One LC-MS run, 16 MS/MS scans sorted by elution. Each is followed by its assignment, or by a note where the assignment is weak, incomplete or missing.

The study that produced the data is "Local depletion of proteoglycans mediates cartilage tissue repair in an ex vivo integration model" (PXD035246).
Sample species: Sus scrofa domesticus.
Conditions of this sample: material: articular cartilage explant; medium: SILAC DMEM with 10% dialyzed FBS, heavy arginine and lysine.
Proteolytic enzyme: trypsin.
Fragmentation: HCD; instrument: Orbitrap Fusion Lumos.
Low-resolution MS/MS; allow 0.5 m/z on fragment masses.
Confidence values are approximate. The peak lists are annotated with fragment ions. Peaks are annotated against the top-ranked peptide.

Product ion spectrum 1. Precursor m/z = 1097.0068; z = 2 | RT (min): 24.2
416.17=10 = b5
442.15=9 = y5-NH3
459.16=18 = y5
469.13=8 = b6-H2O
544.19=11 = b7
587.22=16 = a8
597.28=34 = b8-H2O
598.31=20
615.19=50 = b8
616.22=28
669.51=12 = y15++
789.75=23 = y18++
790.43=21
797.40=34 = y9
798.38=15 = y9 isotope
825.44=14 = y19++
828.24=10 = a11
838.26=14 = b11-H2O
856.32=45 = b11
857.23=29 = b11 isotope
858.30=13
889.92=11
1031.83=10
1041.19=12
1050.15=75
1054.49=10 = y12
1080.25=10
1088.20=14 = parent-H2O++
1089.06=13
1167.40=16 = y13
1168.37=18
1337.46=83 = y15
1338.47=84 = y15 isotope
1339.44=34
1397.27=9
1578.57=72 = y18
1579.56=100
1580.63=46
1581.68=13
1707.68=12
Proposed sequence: GETGAAGAP[Oxidation]GAP[Oxidation]GP[Oxidation]P[Oxidation]GSP[Oxidation]GPAGPTGK [unlikely, 35%]

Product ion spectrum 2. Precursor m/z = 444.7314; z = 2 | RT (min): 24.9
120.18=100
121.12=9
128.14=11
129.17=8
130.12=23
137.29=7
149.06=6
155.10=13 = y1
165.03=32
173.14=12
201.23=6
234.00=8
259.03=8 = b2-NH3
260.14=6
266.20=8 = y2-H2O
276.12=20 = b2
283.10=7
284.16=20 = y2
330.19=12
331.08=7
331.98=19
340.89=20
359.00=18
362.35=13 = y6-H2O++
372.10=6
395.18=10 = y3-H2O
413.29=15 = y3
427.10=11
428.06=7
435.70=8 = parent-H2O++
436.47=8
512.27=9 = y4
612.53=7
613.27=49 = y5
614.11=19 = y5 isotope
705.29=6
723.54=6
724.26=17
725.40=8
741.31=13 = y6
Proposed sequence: FQTVEEK[Label:13C(6)15N(2)] [confident, 99%]
Modifications: a heavy SILAC label on K7 | Error: +0.3 ppm

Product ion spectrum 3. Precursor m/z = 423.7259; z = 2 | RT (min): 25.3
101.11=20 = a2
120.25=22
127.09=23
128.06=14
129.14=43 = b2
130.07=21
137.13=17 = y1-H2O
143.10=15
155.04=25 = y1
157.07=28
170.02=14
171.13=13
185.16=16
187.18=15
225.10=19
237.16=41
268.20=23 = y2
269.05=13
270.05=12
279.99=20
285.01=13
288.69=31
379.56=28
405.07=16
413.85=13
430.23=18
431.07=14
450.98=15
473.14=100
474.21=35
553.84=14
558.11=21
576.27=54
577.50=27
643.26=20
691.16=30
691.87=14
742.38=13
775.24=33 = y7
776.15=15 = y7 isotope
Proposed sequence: AGSAEYIK[Label:13C(6)15N(2)] [confident, 99%]
Modifications: a heavy SILAC label on K8 | Error: -0.2 ppm

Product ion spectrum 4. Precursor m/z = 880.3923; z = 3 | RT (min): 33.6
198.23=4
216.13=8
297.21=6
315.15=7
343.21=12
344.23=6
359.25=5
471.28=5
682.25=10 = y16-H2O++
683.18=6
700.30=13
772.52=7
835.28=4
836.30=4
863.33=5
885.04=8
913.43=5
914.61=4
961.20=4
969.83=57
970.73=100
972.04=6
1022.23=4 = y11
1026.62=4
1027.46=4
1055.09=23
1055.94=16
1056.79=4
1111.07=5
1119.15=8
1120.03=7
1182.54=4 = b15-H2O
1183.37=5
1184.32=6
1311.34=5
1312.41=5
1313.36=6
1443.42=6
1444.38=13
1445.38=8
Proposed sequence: MAAAAAQGGRSGGGGGSSGAGGGPSC[Carbamidomethyl]GTGSSR as its M+1 isotope [unlikely, 30%]

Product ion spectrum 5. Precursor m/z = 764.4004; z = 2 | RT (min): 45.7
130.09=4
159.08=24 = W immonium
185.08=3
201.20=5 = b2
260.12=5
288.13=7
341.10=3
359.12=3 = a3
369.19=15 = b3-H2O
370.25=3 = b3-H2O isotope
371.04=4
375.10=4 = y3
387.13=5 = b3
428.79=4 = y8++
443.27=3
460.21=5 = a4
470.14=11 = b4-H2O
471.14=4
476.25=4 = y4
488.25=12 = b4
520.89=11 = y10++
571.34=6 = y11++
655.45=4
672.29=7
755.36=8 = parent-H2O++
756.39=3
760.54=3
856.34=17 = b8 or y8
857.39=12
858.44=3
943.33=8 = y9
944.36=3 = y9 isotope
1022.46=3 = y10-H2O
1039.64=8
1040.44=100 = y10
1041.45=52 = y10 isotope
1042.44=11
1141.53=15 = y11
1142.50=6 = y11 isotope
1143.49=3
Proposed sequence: LSWTPSPSPVTGYK[Label:13C(6)15N(2)] [confident, 99%]
Modifications: a heavy SILAC label on K14 | Error: +0.1 ppm

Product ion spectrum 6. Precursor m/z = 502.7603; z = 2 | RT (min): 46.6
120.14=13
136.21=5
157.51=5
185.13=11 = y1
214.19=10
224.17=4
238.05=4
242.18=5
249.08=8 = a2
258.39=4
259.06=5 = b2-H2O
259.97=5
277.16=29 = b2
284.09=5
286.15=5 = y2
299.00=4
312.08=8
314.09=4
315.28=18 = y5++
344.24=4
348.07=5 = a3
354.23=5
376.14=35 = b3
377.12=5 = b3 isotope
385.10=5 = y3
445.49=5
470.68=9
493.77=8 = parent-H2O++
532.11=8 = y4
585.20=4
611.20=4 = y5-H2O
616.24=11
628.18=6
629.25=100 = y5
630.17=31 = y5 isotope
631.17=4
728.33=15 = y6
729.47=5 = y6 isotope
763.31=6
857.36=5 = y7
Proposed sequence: M[Oxidation]EVPFVTR[Label:13C(6)15N(4)] [confident, 99%]
Modifications: oxidation on M1 and a heavy SILAC label on R8 | Error: +2.4 ppm

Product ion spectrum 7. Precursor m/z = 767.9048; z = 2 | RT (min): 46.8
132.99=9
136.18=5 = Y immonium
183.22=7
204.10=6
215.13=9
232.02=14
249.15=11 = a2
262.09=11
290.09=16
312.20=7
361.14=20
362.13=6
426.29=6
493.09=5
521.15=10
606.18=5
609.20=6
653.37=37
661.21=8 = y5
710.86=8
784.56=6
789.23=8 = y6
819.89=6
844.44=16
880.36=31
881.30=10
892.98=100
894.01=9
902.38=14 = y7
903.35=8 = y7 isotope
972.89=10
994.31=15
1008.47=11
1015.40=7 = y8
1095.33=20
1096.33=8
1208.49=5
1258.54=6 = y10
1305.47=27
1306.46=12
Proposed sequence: LYDQLLQSYQQK[Label:13C(6)15N(2)] [likely, 70%]

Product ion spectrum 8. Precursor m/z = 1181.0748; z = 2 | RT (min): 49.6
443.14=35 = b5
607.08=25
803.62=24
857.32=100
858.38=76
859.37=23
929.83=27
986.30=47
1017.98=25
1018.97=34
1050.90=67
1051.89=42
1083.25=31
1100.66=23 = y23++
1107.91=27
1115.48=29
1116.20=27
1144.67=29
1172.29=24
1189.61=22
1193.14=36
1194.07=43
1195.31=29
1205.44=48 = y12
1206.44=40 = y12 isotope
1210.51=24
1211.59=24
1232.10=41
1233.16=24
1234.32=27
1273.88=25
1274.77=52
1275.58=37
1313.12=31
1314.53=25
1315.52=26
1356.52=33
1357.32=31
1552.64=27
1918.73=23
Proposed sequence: C[Carbamidomethyl]PGGAPAVVSC[Carbamidomethyl]VPSPLYAASSGQK as its M+1 isotope [possible, 50%]

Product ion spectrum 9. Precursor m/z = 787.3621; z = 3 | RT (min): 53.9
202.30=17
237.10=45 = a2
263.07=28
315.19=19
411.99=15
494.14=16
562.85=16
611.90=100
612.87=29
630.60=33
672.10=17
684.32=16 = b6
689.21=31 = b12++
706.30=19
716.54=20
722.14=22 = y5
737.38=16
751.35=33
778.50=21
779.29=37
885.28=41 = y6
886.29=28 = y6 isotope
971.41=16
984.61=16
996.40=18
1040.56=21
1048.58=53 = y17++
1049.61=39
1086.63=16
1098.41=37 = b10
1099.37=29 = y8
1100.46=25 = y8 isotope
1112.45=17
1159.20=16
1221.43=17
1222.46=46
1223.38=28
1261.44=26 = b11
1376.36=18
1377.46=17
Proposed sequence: TYGVR[Label:13C(6)15N(4)]PPSETYDVYC[Carbamidomethyl]YVDR[Label:13C(6)15N(4)] [likely, 70%]

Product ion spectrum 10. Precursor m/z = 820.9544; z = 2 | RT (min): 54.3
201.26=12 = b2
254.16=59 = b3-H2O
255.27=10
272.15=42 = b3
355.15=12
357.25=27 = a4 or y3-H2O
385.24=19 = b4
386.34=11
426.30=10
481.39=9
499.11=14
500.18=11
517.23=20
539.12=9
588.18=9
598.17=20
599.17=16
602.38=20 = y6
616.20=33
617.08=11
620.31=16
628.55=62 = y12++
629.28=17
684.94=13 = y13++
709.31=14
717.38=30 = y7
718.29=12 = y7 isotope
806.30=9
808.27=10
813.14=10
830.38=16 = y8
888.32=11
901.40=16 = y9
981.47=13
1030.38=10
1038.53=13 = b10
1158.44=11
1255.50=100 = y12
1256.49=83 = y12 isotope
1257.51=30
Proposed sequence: LSALPQEALDGLGSLR as its M+1 isotope [confident, 99%]
Modifications: none

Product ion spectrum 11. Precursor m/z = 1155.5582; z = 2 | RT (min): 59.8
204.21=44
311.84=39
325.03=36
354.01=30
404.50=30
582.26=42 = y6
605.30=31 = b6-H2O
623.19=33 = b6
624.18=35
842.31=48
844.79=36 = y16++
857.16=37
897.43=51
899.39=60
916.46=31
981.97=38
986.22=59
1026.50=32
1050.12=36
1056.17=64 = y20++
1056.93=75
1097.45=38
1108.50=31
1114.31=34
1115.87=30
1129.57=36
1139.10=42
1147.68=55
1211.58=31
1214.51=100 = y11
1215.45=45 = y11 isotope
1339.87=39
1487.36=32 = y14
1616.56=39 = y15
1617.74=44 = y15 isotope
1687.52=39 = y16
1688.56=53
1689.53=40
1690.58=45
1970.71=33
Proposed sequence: AQPVQVAEGSEPDSFWEALGGK[Label:13C(6)15N(2)] [possible, 60%]

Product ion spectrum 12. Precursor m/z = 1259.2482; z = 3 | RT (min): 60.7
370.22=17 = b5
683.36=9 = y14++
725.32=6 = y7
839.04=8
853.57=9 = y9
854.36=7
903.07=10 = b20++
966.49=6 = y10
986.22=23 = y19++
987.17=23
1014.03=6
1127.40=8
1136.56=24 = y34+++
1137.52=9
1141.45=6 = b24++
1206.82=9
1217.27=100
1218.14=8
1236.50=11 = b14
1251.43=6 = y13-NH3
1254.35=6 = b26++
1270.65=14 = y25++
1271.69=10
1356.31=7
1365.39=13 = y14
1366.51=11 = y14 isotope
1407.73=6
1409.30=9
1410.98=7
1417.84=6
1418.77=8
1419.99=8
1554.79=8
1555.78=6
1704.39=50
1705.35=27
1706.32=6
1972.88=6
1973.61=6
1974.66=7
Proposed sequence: GAP[Oxidation]GAP[Oxidation]GEAGRP[Oxidation]GLP[Oxidation]GPMGLP[Oxidation]GFC[Carbamidomethyl]EPAAC[Carbamidomethyl]LGASAYASAR [unlikely, 35%]

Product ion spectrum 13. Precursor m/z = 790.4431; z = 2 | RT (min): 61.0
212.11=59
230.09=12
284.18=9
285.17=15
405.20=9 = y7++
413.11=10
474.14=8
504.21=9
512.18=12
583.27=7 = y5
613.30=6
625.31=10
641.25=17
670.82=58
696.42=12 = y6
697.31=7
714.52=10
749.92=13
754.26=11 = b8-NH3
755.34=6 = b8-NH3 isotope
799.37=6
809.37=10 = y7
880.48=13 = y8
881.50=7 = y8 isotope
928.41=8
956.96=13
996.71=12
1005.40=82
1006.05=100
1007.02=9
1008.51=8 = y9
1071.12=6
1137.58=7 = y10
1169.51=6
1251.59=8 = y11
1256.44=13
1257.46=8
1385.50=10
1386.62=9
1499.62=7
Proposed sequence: GIGTNEQAIIDVLTK[Label:13C(6)15N(2)] [probable, 90%]
Modifications: a heavy SILAC label on K15 | Error: +0.5 ppm

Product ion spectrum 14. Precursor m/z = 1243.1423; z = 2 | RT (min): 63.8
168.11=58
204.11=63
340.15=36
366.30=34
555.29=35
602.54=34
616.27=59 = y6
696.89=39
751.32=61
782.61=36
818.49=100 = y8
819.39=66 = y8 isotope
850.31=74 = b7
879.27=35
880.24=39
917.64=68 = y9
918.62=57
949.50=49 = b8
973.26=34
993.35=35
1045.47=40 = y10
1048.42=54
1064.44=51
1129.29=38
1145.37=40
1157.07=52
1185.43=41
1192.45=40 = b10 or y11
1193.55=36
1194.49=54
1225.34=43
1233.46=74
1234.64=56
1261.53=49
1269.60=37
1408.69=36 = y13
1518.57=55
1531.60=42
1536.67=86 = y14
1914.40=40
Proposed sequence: VVTFC[Carbamidomethyl]DQVQN[Deamidated]TFQVTTGSIVLK [possible, 45%] / VVTFC[Carbamidomethyl]DQVQNTFQVTTGSIVLK as its M+1 isotope [possible, 40%]
The extra dalton could be deamidation or an isotope peak.

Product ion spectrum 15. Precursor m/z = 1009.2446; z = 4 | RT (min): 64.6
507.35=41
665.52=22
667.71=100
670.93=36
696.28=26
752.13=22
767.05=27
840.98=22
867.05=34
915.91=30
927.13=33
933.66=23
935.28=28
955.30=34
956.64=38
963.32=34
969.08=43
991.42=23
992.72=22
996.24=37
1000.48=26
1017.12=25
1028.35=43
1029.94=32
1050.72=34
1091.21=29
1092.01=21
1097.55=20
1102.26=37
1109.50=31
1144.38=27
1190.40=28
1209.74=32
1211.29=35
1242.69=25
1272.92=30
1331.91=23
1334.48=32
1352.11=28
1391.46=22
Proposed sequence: no peptide assigned

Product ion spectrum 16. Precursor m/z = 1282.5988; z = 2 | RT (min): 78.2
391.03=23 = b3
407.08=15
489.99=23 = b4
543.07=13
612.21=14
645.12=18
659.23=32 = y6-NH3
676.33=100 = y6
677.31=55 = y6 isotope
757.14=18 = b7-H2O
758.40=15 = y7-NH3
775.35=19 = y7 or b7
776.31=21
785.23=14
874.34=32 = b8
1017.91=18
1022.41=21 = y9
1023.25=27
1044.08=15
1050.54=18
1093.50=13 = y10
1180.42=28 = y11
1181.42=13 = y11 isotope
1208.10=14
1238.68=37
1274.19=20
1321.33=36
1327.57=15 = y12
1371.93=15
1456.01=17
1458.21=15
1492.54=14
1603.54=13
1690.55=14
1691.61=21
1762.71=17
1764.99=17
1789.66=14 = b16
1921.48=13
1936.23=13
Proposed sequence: DC[Carbamidomethyl]DVLTAVSEFFSASC[Carbamidomethyl]VPVNNPK[Label:13C(6)15N(2)] [confident, 99%]
Modifications: carbamidomethylation on C2, carbamidomethylation on C16 and a heavy SILAC label on K23 | Error: +0.6 ppm